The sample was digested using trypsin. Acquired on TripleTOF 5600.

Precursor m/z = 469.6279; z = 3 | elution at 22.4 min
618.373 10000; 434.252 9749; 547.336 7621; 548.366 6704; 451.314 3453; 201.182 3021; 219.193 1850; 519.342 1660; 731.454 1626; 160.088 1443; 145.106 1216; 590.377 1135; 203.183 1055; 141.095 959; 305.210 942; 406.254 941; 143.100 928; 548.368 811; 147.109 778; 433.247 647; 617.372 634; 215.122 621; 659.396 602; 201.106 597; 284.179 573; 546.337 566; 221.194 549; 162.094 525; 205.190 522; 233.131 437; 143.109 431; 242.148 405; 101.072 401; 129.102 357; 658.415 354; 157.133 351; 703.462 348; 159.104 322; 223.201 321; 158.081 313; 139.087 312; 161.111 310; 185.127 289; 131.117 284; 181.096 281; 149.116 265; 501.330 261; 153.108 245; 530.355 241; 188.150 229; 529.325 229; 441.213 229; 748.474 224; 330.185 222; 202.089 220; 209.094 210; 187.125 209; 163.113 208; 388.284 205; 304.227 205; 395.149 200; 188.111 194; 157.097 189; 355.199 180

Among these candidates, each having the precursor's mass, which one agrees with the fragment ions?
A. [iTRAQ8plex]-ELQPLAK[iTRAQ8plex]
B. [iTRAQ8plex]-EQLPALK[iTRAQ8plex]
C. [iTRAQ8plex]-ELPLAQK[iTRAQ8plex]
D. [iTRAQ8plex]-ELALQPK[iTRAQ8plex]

Best fit: D
Totals of matched b and y ions: 3 for A, 2 for B, 3 for C and 6 for D.

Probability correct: 98%
Fragment annotation:
int(LA-CO): 157.133
int(LA): 185.127
int(LQ): 242.148
intact tag: 305.210
a1: 406.254
b1: 434.252
y1: 451.314
a2: 519.342
b2-H2O: 529.325
y2-H2O: 530.355
b2: 547.336
y2: 548.368
a3: 590.377
b3: 618.373
y3-H2O: 658.415
y3-NH3: 659.396
a4: 703.462
b4: 731.454